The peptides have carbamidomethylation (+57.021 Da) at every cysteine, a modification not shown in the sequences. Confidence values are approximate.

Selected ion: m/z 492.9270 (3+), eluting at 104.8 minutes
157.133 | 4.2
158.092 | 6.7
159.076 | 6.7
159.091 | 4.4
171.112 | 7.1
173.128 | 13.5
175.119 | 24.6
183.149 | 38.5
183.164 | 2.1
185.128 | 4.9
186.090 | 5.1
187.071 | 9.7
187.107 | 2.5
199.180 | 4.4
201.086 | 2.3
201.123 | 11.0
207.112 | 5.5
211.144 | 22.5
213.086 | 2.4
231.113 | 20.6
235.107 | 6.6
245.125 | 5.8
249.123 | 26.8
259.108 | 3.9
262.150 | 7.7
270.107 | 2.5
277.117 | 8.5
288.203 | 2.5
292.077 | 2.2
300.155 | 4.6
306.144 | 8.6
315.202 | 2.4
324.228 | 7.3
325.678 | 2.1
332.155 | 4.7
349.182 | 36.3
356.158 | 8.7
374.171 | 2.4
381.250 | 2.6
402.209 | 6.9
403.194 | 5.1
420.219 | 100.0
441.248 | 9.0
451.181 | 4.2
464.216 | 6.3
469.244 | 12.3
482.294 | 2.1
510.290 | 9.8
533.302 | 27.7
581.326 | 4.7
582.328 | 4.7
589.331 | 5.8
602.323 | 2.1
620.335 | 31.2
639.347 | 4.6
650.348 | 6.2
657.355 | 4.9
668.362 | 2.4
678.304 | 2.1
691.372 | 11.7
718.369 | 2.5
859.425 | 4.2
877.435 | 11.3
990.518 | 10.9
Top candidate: EFPILGEASLASSR (confident)
Calculated mass: 1475.7620 Da
Explained intensity: 82%
Backbone bonds with an ion: 12 of 13
Source protein: 27 kDa outer membrane protein, putative (SPO2591, Q5LQA2)
Peaks accounted for:
m/z 157.133: internal LA-CO
m/z 158.092: y1-NH3
m/z 159.076: internal AS
m/z 171.112: internal LG
m/z 173.128: internal SL-CO
m/z 175.119: y1
m/z 183.149: internal PI-CO
m/z 185.128: internal LA
m/z 187.071: internal GE
m/z 201.086: internal EA
m/z 201.123: internal SL
m/z 211.144: internal PI
m/z 245.125: y2-NH3
m/z 249.123: a2
m/z 259.108: b2-H2O
m/z 262.150: y2
m/z 277.117: b2
m/z 300.155: internal LGE
m/z 324.228: internal PIL
m/z 332.155: y3-NH3
m/z 349.182: y3
m/z 356.158: b3-H2O
m/z 374.171: b3
m/z 381.250: internal PILG
m/z 402.209: y4-H2O
m/z 403.194: y4-NH3
m/z 420.219: y4
m/z 469.244: b4-H2O
m/z 510.290: internal PILGE
m/z 533.302: y5
m/z 581.326: internal PILGEA
m/z 582.328: b5-H2O
m/z 602.323: y6-H2O
m/z 620.335: y6
m/z 639.347: b6-H2O
m/z 657.355: b6
m/z 691.372: y7
m/z 859.425: y9-H2O
m/z 877.435: y9
m/z 990.518: y10

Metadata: Organisms in this study: Alteromonas macleodii and Ruegeria pomeroyi DSS-3. Experimental condition: strain: DSS-3; material: cells; medium: acetate. Digestion of the proteins employed trypsin. The instrument in this experiment was Orbitrap Fusion.